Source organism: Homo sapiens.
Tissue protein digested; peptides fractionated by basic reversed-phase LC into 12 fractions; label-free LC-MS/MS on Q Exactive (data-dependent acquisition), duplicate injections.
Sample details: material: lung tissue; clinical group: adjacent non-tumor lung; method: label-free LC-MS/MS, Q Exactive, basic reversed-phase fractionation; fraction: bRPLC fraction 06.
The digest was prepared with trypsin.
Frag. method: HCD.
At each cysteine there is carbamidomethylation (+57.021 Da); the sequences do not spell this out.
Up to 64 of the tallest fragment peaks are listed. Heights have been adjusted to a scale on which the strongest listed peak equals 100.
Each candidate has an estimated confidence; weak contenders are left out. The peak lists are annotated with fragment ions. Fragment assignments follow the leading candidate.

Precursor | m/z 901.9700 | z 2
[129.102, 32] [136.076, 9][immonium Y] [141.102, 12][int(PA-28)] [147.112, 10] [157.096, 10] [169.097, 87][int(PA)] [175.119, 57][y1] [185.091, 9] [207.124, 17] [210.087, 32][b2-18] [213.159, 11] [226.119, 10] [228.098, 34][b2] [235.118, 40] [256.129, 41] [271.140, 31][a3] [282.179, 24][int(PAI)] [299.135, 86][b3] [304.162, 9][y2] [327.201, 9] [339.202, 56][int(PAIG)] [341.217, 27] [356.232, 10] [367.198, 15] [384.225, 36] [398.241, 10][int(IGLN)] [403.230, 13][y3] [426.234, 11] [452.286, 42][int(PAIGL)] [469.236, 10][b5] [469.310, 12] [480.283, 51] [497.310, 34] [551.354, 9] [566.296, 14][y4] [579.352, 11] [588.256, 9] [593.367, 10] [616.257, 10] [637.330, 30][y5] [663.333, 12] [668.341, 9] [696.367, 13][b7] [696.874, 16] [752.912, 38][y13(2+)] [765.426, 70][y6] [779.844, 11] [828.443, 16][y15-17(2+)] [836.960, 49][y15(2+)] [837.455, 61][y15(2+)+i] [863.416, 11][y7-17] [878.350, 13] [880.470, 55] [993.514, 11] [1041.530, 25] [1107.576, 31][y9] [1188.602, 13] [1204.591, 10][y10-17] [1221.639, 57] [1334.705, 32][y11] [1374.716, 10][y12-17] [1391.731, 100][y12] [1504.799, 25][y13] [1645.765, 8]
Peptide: [+43.0058]-SPAIGLNNLDKAYVER (99%)
Modified residues: carbamylation on the N-terminus | Molecular formula: C78H127N23O26 | Precursor error: -3.8 ppm | Species: Homo sapiens | Neutral mass: 1801.925 Da | Stretches of unproven order: L6-N7, N8-D10